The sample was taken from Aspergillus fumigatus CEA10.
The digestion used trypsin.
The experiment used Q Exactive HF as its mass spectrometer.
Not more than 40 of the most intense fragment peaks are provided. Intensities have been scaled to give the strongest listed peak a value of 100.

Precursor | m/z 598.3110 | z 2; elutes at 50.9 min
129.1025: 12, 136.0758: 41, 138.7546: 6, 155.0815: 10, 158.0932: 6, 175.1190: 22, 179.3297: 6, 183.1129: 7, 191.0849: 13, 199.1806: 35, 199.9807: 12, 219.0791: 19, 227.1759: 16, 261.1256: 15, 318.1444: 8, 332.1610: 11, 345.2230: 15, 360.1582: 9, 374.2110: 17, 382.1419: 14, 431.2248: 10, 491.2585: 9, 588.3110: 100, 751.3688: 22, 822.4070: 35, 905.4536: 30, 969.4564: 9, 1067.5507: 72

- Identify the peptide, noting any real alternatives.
  LIM[Oxidation]AYPASTGR (prob. 0.99)

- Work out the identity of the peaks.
  136.08 (imm. Y), 158.09 (y1-NH3), 175.12 (y1), 191.08 (internal M[Oxidation]A-CO), 199.18 (a2), 219.08 (internal M[Oxidation]A), 227.18 (b2), 261.13 (internal IM[Oxidation]), 332.16 (internal AYP), 374.21 (b3), 382.14 (internal M[Oxidation]AY), 491.26 (y5), 588.31 (y6), 751.37 (y7), 822.41 (y8), 905.45 (y9-CH4SO)

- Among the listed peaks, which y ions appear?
  y1, y5, y6, y7 and y8.

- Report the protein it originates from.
  Peroxiredoxin 1 (PRX1_1, A0A229W910), residues 148 to 158.